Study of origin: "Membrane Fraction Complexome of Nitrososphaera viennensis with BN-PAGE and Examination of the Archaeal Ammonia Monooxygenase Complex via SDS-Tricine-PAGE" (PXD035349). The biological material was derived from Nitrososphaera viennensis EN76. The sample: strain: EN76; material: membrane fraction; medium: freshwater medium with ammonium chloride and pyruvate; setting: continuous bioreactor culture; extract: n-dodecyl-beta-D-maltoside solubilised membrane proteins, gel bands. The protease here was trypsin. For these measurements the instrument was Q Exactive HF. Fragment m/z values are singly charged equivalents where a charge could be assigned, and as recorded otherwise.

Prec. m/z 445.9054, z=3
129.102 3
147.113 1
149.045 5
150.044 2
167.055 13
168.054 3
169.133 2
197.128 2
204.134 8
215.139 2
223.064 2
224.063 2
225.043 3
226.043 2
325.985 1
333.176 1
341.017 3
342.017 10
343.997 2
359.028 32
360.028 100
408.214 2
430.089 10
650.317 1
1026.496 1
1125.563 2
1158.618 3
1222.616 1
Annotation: y1 = 147.113, y9 = 1026.496, y10 = 1125.563, y11 = 1222.616, y1-H2O = 129.102, y11-CH4SO = 1158.618
Candidate: IPVDKIM[Oxidation]ASM[Oxidation]AK
Probability: 90%
Other candidates: n/a
Precursor error: +0.4 ppm; Matched intensity: 5%; From protein: Archaeal A1A0-type ATP synthase, subunit C (atpC, A0A060HTY0); Protein positions: 338-349; Taxon: Nitrososphaera viennensis; Measured neutral mass: 1334.694 Da; Order not shown by the fragments: D4-A11